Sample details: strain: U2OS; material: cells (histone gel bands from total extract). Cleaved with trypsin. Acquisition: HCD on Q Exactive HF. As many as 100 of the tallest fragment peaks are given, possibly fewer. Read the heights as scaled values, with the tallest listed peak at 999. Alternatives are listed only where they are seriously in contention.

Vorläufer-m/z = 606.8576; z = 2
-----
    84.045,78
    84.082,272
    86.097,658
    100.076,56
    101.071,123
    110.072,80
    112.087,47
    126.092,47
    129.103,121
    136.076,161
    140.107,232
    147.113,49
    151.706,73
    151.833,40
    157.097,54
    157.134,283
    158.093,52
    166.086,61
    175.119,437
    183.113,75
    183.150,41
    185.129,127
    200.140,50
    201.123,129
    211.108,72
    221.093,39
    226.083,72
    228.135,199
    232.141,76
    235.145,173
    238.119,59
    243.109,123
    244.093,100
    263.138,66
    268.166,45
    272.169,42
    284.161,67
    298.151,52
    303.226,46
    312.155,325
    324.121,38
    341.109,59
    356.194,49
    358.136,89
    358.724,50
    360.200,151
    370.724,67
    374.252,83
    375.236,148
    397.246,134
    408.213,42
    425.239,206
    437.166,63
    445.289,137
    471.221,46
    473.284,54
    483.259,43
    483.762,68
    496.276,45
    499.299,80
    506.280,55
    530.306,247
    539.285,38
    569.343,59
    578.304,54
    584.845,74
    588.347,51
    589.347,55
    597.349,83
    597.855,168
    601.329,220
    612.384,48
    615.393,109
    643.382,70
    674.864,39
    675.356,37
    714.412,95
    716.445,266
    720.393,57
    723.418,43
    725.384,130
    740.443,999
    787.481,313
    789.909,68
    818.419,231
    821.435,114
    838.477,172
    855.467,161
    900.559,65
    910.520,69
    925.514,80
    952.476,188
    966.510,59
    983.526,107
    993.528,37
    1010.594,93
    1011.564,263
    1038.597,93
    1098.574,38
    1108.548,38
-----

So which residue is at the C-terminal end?
The residue is arginine (R).

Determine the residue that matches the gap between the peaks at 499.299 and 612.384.
The distance between the peaks is 113.085, which fits the residue mass of leucine or isoleucine (L/I), 113.084.

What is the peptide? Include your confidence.
* AITGRIPESLR - 0.98

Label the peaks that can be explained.
- imm(L/I), 86.097
- y1, 175.119
- a2, 157.134
- y9-NH3, 1011.564
- y5, 601.329
- b8, 838.477
- parent-H2O^2+, 597.855
- y3, 375.236
- b2, 185.129
- y6, 714.412
- b10, 1038.597
- b5, 499.299
- b9, 925.514
- imm(E-H2O), 84.045
- y8-NH3, 910.520
- y9-NH3^2+, 506.280
- y1-NH3, 158.093
- b6, 612.384
- imm(R-NH3), 112.087
- b3-H2O, 268.166

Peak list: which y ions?
y1, y3, y5 and y6.

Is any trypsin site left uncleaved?
Cleavage did not occur after R5; the total is 1.